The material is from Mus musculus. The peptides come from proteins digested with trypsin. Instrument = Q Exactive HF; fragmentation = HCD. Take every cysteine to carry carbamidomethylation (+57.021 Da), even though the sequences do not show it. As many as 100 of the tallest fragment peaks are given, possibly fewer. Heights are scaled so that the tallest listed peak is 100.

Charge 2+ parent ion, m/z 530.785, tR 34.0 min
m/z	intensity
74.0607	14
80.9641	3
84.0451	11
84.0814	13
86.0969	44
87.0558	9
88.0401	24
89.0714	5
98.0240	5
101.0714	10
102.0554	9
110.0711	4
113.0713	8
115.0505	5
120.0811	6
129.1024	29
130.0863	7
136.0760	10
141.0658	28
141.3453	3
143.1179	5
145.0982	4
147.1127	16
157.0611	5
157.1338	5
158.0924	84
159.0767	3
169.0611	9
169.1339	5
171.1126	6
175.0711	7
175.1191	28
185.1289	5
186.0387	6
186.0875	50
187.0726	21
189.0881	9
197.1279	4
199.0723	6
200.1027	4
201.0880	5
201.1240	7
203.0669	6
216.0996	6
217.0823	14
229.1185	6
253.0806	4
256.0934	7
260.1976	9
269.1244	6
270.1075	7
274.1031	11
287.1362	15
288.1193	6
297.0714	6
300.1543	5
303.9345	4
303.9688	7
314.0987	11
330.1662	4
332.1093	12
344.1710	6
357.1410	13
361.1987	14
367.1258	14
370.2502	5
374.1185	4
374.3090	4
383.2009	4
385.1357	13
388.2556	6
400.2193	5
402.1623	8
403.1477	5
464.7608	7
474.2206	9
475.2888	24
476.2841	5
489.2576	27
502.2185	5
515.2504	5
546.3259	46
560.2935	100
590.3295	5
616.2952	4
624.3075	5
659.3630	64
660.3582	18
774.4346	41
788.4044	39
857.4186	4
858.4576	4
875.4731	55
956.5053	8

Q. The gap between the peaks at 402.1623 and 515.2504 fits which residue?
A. The observed gap, 113.0881, agrees with the residue mass of leucine or isoleucine (L/I), 113.0841.

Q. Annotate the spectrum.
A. y1 at 147.1127; y2 at 260.1976; y3 at 388.2556; y4 at 475.2888; y5 at 546.3259; y7 at 774.4346; b2 at 186.0875; b3 at 287.1362; b4 at 402.1623; b5 at 515.2504; y1-H2O at 129.1024; y1-NH3 at 130.0863; y8-NH3 at 858.4576; y9-H2O^2+ at 464.7608; b2-NH3 at 169.0611; b3-H2O at 269.1244; b3-NH3 at 270.1075; b4-NH3 at 385.1357; a1 at 87.0558; a2 at 158.0924; internal-ATD at 288.1193; internal-DIA at 300.1543; internal-TDI at 330.1662; internal-IASQ at 400.2193; imm(T) at 74.0607; imm(Q-NH3) at 84.0451; imm(K-NH3) at 84.0814; imm(L/I) at 86.0969; imm(D) at 88.0401; imm(Q) at 101.0714

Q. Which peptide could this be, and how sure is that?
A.
1. NATDIASQIK (0.99)

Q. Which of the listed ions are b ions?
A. b2, b3, b4 and b5.